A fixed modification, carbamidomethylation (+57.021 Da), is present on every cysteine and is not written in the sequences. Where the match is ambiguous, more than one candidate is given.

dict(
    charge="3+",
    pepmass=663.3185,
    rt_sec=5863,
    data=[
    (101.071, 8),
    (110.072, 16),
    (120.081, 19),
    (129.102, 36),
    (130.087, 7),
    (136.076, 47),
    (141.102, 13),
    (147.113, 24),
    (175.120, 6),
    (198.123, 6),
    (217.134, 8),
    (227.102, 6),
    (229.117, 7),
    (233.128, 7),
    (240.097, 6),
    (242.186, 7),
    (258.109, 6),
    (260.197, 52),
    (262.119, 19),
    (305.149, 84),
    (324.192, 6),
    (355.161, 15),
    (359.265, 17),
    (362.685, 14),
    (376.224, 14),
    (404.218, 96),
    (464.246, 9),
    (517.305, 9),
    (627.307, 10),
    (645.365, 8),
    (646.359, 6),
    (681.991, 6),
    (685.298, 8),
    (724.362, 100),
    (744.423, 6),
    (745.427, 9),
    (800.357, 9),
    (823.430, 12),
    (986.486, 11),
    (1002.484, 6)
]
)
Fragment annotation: 101.071 (immonium Q) | 120.081 (immonium F) | 136.076 (immonium Y) | 175.120 (y1) | 227.102 (int PE) | 240.097 (int EQ-H2O) | 258.109 (int EQ) | 262.119 (b2) | 305.149 (y5-H2O 2+) | 355.161 (int PEQ) | 362.685 (y6 2+) | 464.246 (y4) | 627.307 (y5) | 724.362 (y6) | 823.430 (y7) | 986.486 (y8)
Interpretation: FNVS[Formyl]ATPEQYVPYSTTR
Confidence in the match: long shot, 25%
Could also be: FNVSAT[Formyl]PEQYVPYSTTR, long shot, 15%
Precursor neutral mass: 1986.934 Da

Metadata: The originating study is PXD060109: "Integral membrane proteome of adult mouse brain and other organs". This one is from Mus musculus. Sample details: genotype: wild type; material: heart; extract: integral membrane fraction (carbonate-extracted); time: adult. Proteins were subjected to digestion with trypsin.